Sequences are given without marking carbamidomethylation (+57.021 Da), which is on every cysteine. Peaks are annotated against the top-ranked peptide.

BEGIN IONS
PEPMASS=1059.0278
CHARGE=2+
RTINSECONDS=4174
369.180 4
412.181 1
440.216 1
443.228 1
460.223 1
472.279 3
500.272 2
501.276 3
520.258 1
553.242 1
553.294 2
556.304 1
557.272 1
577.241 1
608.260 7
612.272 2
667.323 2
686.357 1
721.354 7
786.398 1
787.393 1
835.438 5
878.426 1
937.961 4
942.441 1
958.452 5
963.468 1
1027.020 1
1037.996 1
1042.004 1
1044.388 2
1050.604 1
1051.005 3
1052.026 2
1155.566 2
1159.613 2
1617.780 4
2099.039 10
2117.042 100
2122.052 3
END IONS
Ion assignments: 472.279 [a5], 500.272 [b5], 553.294 [b6-H2O], 721.354 [y7], 786.398 [b8], 878.426 [y18-H2O²⁺], 937.961 [y19²⁺], 958.452 [b10], 963.468 [y9], 1027.020 [precursor-CH4SO²⁺], 1159.613 [y11], 1617.780 [y16], 2117.042 [precursor]
Rank 1: IETGVANTGDPVEIIGM(ox)GAEK - strong
Elemental formula: C89H149N23O34S
Theoretical neutral mass: 2116.0358 Da
Precursor mass error: +2.5 ppm
Source protein: Elongation factor Tu (tuf, A5FIJ9)
Position in protein: 232-252
Organism: Flavobacterium johnsoniae
Measured neutral mass: 2116.041 Da
Order taken from the database: I1-E2, T3-V5, A6-T8, G9-D10, P11-V12, E13-I14, I15-K21

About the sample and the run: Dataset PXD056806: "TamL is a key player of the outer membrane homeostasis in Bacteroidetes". Material from Flavobacterium johnsoniae was analysed. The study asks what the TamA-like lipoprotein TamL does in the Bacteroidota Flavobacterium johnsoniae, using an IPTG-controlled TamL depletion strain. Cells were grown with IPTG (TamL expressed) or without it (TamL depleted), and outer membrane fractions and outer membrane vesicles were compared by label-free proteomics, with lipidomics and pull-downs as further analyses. Recorded for this sample: medium: CYE medium. The peptides result from digestion with trypsin. The spectra were recorded on timsTOF Pro.